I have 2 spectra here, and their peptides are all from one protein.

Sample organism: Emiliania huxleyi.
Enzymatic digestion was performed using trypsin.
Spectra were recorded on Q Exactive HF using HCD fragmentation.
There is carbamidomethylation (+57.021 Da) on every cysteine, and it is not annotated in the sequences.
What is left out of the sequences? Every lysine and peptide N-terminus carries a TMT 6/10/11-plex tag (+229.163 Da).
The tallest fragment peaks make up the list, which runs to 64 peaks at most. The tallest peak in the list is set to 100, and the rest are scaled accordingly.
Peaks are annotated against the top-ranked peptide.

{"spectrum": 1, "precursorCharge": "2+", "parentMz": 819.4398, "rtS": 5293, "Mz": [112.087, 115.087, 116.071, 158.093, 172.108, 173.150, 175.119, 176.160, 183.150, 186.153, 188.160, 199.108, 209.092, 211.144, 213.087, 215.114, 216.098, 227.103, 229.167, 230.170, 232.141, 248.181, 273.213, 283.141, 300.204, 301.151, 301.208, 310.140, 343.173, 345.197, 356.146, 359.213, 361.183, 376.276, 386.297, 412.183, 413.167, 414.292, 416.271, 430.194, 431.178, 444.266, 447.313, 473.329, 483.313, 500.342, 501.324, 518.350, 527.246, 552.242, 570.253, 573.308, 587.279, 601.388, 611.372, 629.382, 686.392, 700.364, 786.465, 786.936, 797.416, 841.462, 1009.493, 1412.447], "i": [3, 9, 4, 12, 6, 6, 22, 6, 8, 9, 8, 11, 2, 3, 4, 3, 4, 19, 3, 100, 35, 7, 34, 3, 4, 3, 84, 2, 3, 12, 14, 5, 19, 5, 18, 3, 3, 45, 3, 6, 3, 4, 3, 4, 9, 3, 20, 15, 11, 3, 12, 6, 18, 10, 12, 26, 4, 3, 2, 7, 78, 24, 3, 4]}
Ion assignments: 175.12: y1; 232.14: y2; 361.18: y3; 587.28: y5; 700.36: y6; 797.42: y7; 1009.49: y9; 301.21: b1; 414.29: b2; 501.32: b3; 629.38: b4; 841.46: b6; 158.09: y1-NH3; 215.11: y2-NH3; 343.17: y3-H2O; 570.25: y5-NH3; 483.31: b3-H2O; 611.37: b4-H2O; 273.21: a1; 386.30: a2; 473.33: a3; 601.39: a4; 183.15: internal-PI-CO; 199.11: internal-PE-CO; 209.09: internal-PE-H2O; 211.14: internal-PI; 213.09: internal-PD; 216.10: internal-SQ; 227.10: internal-PE; 310.14: internal-PDP; 356.15: internal-PEE; 413.17: internal-PEEG; 112.09: imm. R-NH3; 230.17: whole tag
Candidate peptides:
1. AISQPDPIPEEGR, probability 0.99

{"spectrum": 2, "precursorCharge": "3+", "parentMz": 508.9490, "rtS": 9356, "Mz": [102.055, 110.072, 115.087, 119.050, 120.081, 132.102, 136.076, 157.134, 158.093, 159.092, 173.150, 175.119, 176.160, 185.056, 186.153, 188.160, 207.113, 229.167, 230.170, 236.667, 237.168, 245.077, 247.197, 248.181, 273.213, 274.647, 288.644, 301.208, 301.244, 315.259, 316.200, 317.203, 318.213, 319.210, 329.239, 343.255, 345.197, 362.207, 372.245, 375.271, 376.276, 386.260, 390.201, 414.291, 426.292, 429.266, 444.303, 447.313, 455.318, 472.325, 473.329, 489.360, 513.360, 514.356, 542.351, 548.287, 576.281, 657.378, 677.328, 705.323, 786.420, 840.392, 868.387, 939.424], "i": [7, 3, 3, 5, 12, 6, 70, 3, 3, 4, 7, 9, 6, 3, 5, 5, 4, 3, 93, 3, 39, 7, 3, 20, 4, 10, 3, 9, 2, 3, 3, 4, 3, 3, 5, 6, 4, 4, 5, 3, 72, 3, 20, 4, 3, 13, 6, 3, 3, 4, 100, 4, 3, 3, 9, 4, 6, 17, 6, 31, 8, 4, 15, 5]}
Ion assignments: 376.28: y1; 473.33: y2; 237.17: y2^2; 390.20: b1; 576.28: b2; 705.32: b3; 868.39: b4; 939.42: b5; 455.32: y2-H2O; 362.21: a1; 548.29: a2; 677.33: a3; 840.39: a4; 102.06: imm. E; 136.08: imm. Y; 159.09: imm. W; 230.17: whole tag
Candidate peptides:
1. CWEYALPK, probability 0.99

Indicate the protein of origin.
Uncharacterized protein (EMIHUDRAFT_467805, R1FJD6).

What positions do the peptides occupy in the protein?
AISQPDPIPEEGR (76-88), CWEYALPK (263-270).

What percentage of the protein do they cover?
21 of the 314 residues, or 7%.